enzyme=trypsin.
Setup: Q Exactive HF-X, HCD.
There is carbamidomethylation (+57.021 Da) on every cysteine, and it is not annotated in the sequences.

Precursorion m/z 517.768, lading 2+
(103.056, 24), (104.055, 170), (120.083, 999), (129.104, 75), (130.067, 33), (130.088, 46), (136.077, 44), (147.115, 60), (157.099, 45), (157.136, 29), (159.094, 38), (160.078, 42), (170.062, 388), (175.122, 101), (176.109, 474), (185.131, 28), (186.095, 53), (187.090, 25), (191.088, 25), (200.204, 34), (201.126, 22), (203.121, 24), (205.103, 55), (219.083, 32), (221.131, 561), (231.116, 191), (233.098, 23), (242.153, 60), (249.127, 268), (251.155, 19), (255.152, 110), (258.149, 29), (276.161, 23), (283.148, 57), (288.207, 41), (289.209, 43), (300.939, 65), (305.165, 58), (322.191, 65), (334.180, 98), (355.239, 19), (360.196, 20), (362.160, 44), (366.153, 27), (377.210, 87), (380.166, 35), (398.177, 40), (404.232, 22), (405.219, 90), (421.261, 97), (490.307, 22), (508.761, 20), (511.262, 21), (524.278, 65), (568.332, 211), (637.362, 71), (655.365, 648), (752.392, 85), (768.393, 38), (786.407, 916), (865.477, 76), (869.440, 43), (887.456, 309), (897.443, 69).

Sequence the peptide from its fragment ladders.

The 2+ precursor ion, m/z 517.768, has neutral mass 1033.521 Da.

In the y series, reading runs from the C-terminus and begins at water plus a proton (19.018):
y1 175.122: +156.104 = R
y2 322.191: +147.069 = F
y3 421.261: +99.070 = V
y4 568.332: +147.071 = F
y5 655.365: +87.033 = S
y6 786.407: +131.042 = M
y7 887.456: +101.049 = T
How far from the last y ion to MH+? 147.07 = F

Stepping through the b ions from the N-terminus, beginning from a proton (1.007):
b2 249.127: +248.120 = a gap consistent with F + T
b3 380.166: +131.039 = M

Answer: the peptide is FTMSFVFR, with calculated mass 1033.506 Da.

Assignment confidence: 99%
Assignments: 120.083 = immonium F; 786.407 = y6; 655.365 = y5; 221.131 = a2; 887.456 = y7; 249.127 = b2; 568.332 = y4; 231.116 = b2-H2O; 104.055 = immonium M; 175.122 = y1; 334.180 = int(SFV); 421.261 = y3; 322.191 = y2; 305.165 = y2-NH3; 205.103 = int(TM-CO); 362.160 = b3-H2O; 869.440 = y7-H2O; 768.393 = y6-H2O; 380.166 = b3; 219.083 = int(MS); 366.153 = int(MSF); 191.088 = int(MS-CO); 233.098 = int(TM); 404.232 = y3-NH3; 508.761 = precursor-H2O++